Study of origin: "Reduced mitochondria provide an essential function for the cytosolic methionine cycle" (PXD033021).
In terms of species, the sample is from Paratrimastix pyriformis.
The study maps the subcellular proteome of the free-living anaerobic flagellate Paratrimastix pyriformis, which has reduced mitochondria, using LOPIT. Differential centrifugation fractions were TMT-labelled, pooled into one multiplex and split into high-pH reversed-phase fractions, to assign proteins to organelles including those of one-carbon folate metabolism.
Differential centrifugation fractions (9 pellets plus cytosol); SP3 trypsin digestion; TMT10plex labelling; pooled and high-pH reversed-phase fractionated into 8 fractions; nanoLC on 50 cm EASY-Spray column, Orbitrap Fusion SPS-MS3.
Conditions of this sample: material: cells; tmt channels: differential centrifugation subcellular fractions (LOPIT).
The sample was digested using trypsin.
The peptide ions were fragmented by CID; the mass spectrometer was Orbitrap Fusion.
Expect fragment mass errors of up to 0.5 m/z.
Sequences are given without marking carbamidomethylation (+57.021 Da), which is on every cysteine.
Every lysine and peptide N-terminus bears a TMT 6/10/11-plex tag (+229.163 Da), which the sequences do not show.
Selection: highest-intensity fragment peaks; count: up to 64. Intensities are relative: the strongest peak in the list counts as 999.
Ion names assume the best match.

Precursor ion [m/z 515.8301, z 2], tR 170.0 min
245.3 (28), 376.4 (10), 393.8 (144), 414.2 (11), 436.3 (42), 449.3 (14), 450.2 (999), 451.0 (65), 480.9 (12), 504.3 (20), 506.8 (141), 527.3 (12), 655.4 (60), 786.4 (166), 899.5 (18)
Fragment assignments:
245.3 → y2+ +IL
414.2 → b2+ +AI
527.3 → b3+ +L
655.4 → b4+ +Q
786.4 → b5+ +M
899.5 → b6+ +I
506.8 → precursor-H2O++
Peptide: AILQMIL - 99%
Chemical formula: C45[13C]4H88N9[15N]O11S
Monoisotopic mass: 1029.6459 Da
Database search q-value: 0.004
Source protein: adenine phosphoribosyltransferase (PAPYR_262, A0ABQ8V1S0)
Species: Paratrimastix pyriformis
Precursor neutral mass: 1029.646 Da
Cleavage: one end was not made by the enzyme